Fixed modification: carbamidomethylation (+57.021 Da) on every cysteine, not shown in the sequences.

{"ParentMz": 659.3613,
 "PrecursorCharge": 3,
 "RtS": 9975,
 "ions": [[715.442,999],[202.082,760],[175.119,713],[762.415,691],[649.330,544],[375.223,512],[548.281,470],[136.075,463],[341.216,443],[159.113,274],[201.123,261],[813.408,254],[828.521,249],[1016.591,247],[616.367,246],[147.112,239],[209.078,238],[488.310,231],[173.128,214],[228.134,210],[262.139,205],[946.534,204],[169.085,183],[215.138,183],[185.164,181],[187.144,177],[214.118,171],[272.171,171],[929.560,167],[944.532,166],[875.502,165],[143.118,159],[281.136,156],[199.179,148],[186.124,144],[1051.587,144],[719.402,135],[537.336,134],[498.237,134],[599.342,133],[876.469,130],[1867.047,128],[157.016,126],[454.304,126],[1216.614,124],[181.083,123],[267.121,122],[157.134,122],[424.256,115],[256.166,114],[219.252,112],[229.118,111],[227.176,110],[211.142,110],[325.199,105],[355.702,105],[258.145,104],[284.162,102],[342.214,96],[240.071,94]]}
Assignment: SNVNVDLAFSTLVQLIDK
Confidence: 0.99
Theoretical neutral mass: 1975.0626 Da
Intensity explained: 35%
Bond coverage: 11 of 17
Order taken from the database: S1-N2, V3-A8
Assigned peaks: y1 147.11, b2 202.08, y2 262.14, int(LVQ) 341.22, y3 375.22, int(LVQL) 454.30, y4 488.31, y5-NH3 599.34, y5 616.37, y6 715.44, b8 813.41, y7 828.52, y8 929.56, y9 1016.59

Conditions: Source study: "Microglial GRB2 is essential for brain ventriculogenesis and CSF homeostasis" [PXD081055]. The sample derives from Mus musculus. Whole brain lysed in RIPA, reduced, alkylated, chloroform/methanol precipitated, LysC/trypsin digested, C18 desalted; nanoLC (nanoACQUITY C18, 180 min gradient) on Q Exactive Plus, data-dependent top-20 HCD, label-free quantification. Conditions of this sample: material: whole brain; genotype: wild type (Grb2 fl/fl control). The digest was prepared with trypsin. These are HCD spectra acquired on Q Exactive Plus.